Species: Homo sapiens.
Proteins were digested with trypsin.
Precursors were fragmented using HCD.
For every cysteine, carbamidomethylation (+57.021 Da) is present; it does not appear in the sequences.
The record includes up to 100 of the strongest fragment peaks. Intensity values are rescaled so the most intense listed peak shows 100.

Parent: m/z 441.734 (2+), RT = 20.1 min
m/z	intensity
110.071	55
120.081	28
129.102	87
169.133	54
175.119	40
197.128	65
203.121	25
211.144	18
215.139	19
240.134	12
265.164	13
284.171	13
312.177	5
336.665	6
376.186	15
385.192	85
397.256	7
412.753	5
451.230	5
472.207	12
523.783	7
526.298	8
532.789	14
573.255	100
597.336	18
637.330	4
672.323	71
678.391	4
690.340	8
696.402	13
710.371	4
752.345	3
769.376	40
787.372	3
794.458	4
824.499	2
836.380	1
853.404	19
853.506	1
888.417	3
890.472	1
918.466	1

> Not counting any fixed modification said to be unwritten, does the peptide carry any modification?
None to report.

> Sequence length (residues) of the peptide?
7 residues in total.

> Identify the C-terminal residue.
Arginine, R.

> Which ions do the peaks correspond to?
{"175.119": "y1+ +R", "312.177": "y2+ +H", "472.207": "y3+ +C", "573.255": "y4+ +T", "672.323": "y5+ +V", "336.665": "y5++", "769.376": "y6+ +P", "385.192": "y6++", "211.144": "b2+ +LP", "752.345": "y6-NH3+", "376.186": "y6-H2O++", "690.340": "b6-H2O+", "169.133": "int. PV-CO", "197.128": "int. PV", "110.071": "imm H"}

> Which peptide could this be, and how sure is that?
1. LPVTCHR (0.99)

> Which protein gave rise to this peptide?
Dedicator of cytokinesis protein 7 (DOCK7, Q96N67), residues 2121 to 2127.

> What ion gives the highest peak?
The peak at m/z 573.255 belongs to y4+, i.e. the last 4 residues (TCHR), charge 1+.